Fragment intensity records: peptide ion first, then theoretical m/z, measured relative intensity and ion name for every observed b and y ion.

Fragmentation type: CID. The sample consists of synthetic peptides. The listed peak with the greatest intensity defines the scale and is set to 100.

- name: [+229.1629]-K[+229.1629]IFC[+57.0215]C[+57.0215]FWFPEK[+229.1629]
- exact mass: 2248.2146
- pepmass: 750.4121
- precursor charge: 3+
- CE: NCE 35
294.218|1 = b1^2;301.689|7 = y3^2;350.760|2 = b2^2;375.223|5 = y4^2;376.276|19 = y1;424.294|3 = b3^2;504.309|5 = b4^2;505.318|10 = y2;
584.325|29 = b5^2;587.428|3 = b1;602.371|96 = y3;621.813|1 = y7^2;657.859|58 = b6^2;700.512|4 = b2;701.828|1 = y8^2;824.433|100 = b8^2;
847.581|2 = b3;935.519|14 = y5;937.480|3 = b10^2;1082.587|3 = y6;1167.642|2 = b5;1242.618|1 = y7;1314.710|4 = b6;1402.649|1 = y8;
1500.790|2 = b7;1647.858|3 = b8

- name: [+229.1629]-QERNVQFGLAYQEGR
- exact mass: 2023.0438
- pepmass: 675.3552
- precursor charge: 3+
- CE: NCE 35
232.140|22 = y2;322.190|10 = b3^2;326.656|1 = y5^2;358.229|7 = b1;361.183|3 = y3;362.175|2 = y6^2;379.211|12 = b4^2;428.746|7 = b5^2;
447.227|6 = y8^2;487.271|14 = b2;489.242|8 = y4;492.775|30 = b6^2;520.762|1 = y9^2;566.309|17 = b7^2;584.791|1 = y10^2;594.820|44 = b8^2;
634.325|4 = y11^2;643.372|29 = b3;651.362|51 = b9^2;652.305|33 = y5;686.880|57 = b10^2;723.342|29 = y6;757.415|2 = b4;768.412|32 = b11^2;
769.397|31 = y13^2;832.441|52 = b12^2;833.918|19 = y14^2;836.426|10 = y7;856.484|4 = b5;893.448|34 = y8;896.963|100 = b13^2;925.473|35 = b14^2;
984.542|6 = b6;1040.516|22 = y9;1131.611|2 = b7;1168.575|4 = y10;1188.632|3 = b8;1267.643|4 = y11;1301.716|2 = b9;1372.753|2 = b10;
1381.686|2 = y12;1535.817|1 = b11

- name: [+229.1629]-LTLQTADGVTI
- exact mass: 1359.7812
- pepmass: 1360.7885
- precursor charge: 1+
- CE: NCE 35
444.302|5 = b2;557.386|9 = b3;685.445|22 = b4;786.492|17 = b5;857.529|15 = b6;972.556|100 = b7;1029.578|46 = b8;1128.646|93 = b9;
1229.694|27 = b10

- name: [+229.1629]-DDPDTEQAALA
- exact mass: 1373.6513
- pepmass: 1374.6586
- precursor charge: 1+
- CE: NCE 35
460.224|42 = b2;672.304|40 = b4;773.352|6 = b5;902.394|24 = b6;915.442|7 = y9;1030.453|39 = b7;1101.490|58 = b8;1172.527|100 = b9;
1285.611|99 = b10

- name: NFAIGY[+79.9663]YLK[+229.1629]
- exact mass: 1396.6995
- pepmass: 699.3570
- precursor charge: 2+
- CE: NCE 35
262.119|19 = b2;333.156|51 = b3;376.276|48 = y1;446.240|18 = b4;448.230|1 = y4^2;476.741|2 = y5^2;489.360|17 = y2;503.261|3 = b5;
533.283|20 = y6^2;568.801|31 = y7^2;642.336|7 = y8^2;652.423|21 = y3;746.291|8 = b6;895.453|13 = y4;909.354|8 = b7;952.474|100 = y5;
1022.438|21 = b8;1065.558|26 = y6;1136.595|8 = y7

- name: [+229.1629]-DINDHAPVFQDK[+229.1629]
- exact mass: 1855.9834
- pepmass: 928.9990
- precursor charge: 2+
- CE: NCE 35
345.197|10 = b1;376.276|37 = y1;458.281|5 = b2;491.303|5 = y2;572.324|7 = b3;619.361|8 = y3;687.351|100 = b4;741.365|1 = b11^2;
756.904|9 = y11^2;766.430|16 = y4;824.410|34 = b5;865.498|4 = y5;895.447|48 = b6;962.551|78 = y6;992.500|1 = b7;1033.588|23 = y7;
1091.568|7 = b8;1170.647|61 = y8;1238.637|5 = b9;1285.674|3 = y9;1366.695|3 = b10;1399.717|4 = y10;1481.722|19 = b11;1512.801|3 = y11

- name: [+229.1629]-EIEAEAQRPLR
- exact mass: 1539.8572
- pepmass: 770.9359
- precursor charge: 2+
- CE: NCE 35
359.213|16 = b1;370.730|1 = y6^2;385.256|12 = y3;470.770|7 = y8^2;472.297|8 = b2;541.357|2 = y4;578.812|18 = b8^2;591.833|33 = y10^2;
601.339|29 = b3;627.338|2 = b9^2;669.415|4 = y5;672.377|13 = b4;683.880|18 = b10^2;740.453|100 = y6;801.419|30 = b5;869.495|2 = y7;
872.456|6 = b6;940.532|18 = y8;1000.515|7 = b7;1069.575|2 = y9;1156.616|13 = b8;1182.659|6 = y10;1366.753|9 = b10

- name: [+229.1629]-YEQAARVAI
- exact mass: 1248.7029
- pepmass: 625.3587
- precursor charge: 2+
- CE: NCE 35
203.139|3 = y2;229.658|14 = y4^2;393.234|17 = b1;458.309|4 = y4;474.759|100 = b6^2;522.276|48 = b2;524.293|28 = b7^2;529.346|7 = y5;
559.811|76 = b8^2;600.383|11 = y6;650.335|21 = b3;721.372|37 = b4;728.441|40 = y7;792.409|19 = b5;857.484|30 = y8;948.510|1 = b6